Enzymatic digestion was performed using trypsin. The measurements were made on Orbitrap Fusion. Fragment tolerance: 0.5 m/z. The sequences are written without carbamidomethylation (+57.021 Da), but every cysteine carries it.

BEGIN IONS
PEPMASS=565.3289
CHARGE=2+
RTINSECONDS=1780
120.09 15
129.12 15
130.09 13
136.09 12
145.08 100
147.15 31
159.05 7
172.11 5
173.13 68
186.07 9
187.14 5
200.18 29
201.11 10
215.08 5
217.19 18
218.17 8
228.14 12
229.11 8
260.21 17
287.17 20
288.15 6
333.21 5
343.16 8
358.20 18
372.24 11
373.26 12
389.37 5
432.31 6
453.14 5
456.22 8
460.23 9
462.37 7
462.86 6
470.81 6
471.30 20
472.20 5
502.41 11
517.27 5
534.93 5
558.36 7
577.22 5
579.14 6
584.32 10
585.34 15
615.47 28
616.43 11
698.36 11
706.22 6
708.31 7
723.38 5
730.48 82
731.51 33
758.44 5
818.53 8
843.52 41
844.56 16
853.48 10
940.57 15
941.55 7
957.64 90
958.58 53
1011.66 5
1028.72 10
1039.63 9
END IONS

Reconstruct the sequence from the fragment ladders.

Precursor m/z 565.3289, charge 2+, neutral mass 1128.643 Da.

y series, read from the C-terminus, starting from water plus a proton (19.018):
y1 147.15: +128.13 = K/Q
y2 260.21: +113.06 = L/I
y3 373.26: +113.05 = L/I
y4 502.41: +129.15 = E
y5 615.47: +113.06 = L/I
y6 730.48: +115.01 = D
y7 843.52: +113.04 = L/I
y8 957.64: +114.12 = N
y9 1028.72: +71.08 = A
Beyond the last y ion, up to the whole peptide (MH+): 100.93 = T

b ladder (N-terminus first), start = proton (1.007):
b2 173.13: +172.12 = possibly A + T, or D + G
b3 287.17: +114.04 = N

Matched to TANIDLEIIK, 1128.639 Da calc. The ladders do not distinguish L from I or K from Q.

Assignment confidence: 99%
Assigned peaks:
mz,ion
145.08,a2
957.64,y8
730.48,y6
173.13,b2
958.58,y8 iso1
843.52,y7
731.51,y6 iso1
147.15,y1
615.47,y5
287.17,b3
260.21,y2
844.56,y7 iso1
129.12,y1-H2O
940.57,y8-NH3
373.26,y3
616.43,y5 iso1
502.41,y4
372.24,a4
853.48,b8-NH3
1028.72,y9
941.55,y8-NH3 iso1
1011.66,y9-NH3